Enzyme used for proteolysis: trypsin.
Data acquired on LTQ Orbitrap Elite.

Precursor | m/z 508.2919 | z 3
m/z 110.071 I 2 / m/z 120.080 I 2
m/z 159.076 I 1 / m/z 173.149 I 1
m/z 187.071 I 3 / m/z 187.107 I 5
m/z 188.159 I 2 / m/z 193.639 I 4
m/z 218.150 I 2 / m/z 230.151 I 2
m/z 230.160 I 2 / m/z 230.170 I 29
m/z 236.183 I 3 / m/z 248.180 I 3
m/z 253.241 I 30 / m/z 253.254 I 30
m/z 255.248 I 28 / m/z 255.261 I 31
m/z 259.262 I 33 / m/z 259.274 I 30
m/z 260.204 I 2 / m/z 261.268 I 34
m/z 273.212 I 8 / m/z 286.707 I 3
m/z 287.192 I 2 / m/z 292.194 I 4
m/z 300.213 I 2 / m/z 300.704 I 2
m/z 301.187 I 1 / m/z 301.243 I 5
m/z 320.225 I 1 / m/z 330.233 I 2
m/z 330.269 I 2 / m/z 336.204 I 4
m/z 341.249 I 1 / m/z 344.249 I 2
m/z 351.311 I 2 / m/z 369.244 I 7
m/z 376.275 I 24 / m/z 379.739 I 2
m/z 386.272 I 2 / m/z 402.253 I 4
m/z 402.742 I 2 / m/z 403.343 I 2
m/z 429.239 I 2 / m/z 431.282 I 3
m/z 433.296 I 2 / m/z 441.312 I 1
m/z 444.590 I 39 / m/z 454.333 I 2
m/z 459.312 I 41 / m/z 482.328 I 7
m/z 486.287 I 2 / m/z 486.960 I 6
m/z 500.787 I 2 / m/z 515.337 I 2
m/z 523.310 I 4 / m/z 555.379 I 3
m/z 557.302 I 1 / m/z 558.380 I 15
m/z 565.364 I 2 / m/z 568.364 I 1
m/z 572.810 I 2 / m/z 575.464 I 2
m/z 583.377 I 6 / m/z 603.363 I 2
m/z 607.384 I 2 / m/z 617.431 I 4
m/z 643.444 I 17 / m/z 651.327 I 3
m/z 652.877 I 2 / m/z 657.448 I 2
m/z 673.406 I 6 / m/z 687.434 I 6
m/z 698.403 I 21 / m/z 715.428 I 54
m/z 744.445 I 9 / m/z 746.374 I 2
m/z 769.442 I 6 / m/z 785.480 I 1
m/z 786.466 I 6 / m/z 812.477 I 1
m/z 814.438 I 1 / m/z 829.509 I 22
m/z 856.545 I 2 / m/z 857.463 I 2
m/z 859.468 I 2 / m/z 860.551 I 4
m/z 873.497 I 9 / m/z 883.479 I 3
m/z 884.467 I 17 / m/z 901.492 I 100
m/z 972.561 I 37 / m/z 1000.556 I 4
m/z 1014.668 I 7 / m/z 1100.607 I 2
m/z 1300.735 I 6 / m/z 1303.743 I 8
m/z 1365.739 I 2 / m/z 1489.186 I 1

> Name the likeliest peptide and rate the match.
[+229.1629]-RLTDADVM[+15.9949]K[+229.1629], 99%

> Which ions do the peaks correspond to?
193.639: b1++
230.170: intact tag
292.194: b3-NH3++
300.704: b3++
376.275: y1
386.272: b1
459.312: y2-CH4SO
482.328: b2-NH3
486.960: precursor-CH4SO+++
500.787: b7++
523.310: y2
558.380: y3-CH4SO
583.377: b3-NH3
673.406: y4-CH4SO
687.434: a4
698.403: b4-NH3
715.428: b4
744.445: y5-CH4SO
769.442: b5-NH3
786.466: b5
859.468: y6-CH4SO
873.497: a6
883.479: b6-H2O
884.467: b6-NH3
901.492: b6
972.561: a7
1000.556: b7

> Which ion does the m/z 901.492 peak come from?
The peak at m/z 901.492 is b6: the first 6 residues (RLTDAD), charge 1+.

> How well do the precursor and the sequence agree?
We calculate m/z 508.2936, so the error is -3.4 ppm.